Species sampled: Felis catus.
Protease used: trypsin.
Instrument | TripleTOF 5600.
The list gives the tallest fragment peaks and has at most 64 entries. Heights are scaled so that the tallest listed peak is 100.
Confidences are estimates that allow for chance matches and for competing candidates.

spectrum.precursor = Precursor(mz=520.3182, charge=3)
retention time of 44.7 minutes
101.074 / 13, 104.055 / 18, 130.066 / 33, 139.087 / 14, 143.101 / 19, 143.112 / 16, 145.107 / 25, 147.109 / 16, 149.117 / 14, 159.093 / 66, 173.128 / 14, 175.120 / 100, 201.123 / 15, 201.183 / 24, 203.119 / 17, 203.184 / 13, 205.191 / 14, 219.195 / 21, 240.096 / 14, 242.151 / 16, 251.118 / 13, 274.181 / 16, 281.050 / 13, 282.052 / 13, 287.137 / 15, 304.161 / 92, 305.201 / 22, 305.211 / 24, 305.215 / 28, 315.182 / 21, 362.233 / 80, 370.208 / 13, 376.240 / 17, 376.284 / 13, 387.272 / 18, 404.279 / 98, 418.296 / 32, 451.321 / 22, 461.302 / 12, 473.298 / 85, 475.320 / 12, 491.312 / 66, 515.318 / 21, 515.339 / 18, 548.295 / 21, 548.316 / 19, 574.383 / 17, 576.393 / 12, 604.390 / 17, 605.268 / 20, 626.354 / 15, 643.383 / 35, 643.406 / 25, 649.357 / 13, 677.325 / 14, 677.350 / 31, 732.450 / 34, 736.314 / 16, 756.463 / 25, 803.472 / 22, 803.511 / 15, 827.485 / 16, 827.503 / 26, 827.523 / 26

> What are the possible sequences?
[iTRAQ8plex]-VSLQAIQQLVR
Conf.: 90%

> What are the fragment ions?
m/z 175.120: y1
m/z 274.181: y2
m/z 305.211: whole tag
m/z 370.208: int IQQ
m/z 376.284: a1
m/z 387.272: y3
m/z 404.279: b1
m/z 473.298: b2-H2O
m/z 491.312: b2
m/z 515.339: y4
m/z 576.393: a3
m/z 604.390: b3
m/z 626.354: y5-NH3
m/z 643.383: y5
m/z 732.450: b4
m/z 756.463: y6
m/z 803.472: b5
m/z 827.503: y7

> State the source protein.
Nucleoporin 155 (NUP155, A0ABI7ZY25), residues 776 to 786.

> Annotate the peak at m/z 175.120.
m/z 175.120 represents y1, namely the last residue (R), charge 1+.